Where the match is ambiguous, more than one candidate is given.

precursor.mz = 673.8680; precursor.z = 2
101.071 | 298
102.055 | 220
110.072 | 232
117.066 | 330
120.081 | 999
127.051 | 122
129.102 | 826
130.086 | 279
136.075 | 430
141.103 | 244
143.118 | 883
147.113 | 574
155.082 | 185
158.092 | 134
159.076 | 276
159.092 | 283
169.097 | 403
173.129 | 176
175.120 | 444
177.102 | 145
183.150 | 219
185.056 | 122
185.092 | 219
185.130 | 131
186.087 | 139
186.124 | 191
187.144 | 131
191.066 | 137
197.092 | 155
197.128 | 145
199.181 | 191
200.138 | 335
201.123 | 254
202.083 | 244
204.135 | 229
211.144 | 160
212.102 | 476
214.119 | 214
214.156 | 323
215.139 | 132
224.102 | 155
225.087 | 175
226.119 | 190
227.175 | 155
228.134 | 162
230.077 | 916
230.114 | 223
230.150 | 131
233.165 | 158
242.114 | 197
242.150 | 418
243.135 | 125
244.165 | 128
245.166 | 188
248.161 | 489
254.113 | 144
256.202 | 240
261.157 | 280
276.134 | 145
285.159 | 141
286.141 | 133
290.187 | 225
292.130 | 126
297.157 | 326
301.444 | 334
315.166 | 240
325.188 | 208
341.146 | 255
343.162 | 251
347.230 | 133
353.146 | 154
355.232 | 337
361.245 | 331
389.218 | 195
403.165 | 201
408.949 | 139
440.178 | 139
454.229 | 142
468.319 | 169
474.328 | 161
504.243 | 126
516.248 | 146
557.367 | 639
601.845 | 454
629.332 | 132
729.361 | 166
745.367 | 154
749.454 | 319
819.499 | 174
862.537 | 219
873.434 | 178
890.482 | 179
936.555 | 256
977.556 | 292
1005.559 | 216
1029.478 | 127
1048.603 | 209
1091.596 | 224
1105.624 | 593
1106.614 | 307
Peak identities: y1+ +K 147.113, y2+ +T 248.161, y3+ +L 361.245, y4+ +I 474.328, y6+ +FQ 749.454, y7+ +L 862.537, y8+ +D 977.556, y9+ +A 1048.603, y10+ +G 1105.624, y11++ +P 601.845, b2+ +[Carbamidomethyl]-SP 242.114, y1-H2O+ 129.102, y1-NH3+ 130.086, y2-H2O+ 230.150, b2-H2O+ 224.102, a1+ 117.066, a2+ 214.119, internal-PGA 226.119, internal-PGAD 341.146, internal-QIL 355.232, internal-LFQ 389.218, internal-PGADL 454.229, internal-DLFQ 504.243, Q immonium 101.071, F immonium 120.081
Candidates, best first:
1. [Carbamidomethyl]-SPGADLFQILTK	0.85
PTMs: carbamidomethylation on the N-terminus
Chemical formula: C61H99N15O19
Precursor error: -2.0 ppm
Backbone bonds with an ion: 10 of 11
Organism: Equus caballus
Order taken from the database: F7-Q8

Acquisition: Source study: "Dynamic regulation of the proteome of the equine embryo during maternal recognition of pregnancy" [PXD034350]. The analysed material came from Equus caballus. Sample conditions: material: embryo (conceptus). The peptides result from digestion with trypsin. Which instrument and fragmentation? Q Exactive HF and HCD.